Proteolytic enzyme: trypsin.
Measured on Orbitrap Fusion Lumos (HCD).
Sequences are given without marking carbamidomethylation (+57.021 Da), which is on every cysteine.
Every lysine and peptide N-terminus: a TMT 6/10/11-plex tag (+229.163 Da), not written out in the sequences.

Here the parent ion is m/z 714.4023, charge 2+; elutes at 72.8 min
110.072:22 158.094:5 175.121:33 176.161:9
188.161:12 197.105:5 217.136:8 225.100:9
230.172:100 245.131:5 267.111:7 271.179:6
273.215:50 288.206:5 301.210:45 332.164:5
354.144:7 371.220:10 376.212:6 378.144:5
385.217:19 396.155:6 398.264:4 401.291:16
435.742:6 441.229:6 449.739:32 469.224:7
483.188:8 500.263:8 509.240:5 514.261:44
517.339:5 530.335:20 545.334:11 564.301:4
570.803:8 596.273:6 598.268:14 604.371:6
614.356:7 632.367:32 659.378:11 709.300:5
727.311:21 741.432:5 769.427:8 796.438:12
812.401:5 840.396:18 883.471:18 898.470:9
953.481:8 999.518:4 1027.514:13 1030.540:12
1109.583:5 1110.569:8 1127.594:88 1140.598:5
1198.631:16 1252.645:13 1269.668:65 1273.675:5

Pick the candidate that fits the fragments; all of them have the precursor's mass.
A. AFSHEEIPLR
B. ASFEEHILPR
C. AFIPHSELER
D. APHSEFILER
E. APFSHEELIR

APFSHEELIR, labeled E. Matched b and y ions: 7 for A, 4 for B, 4 for C, 9 for D and 22 for E.

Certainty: confident
Fragment assignments: 110.072 is imm. H; 158.094 is y1-NH3; 175.121 is y1; 197.105 is internal-SH-CO; 217.136 is internal-PF-CO; 225.100 is internal-SH; 230.172 is cleaved tag; 245.131 is internal-PF; 267.111 is internal-HE; 271.179 is y2-NH3; 273.215 is a1; 288.206 is y2; 301.210 is b1; 332.164 is internal-PFS; 354.144 is internal-SHE; 376.212 is b5-H2O^2+; 378.144 is internal-HEE-H2O; 385.217 is b5^2+; 396.155 is internal-HEE; 398.264 is b2; 401.291 is y3; 449.739 is b6^2+; 469.224 is internal-PFSH; 483.188 is internal-SHEE; 509.240 is internal-HEEL; 514.261 is b7^2+; 517.339 is a3; 530.335 is y4; 545.334 is b3; 564.301 is y9^2+; 570.803 is b8^2+; 598.268 is internal-PFSHE; 604.371 is a4; 614.356 is b4-H2O; 632.367 is b4; 659.378 is y5; 727.311 is internal-PFSHEE; 741.432 is a5; 769.427 is b5; 796.438 is y6; 883.471 is y7; 898.470 is b6; 999.518 is a7; 1027.514 is b7; 1030.540 is y8; 1109.583 is y9-H2O; 1110.569 is y9-NH3; 1127.594 is y9; 1140.598 is b8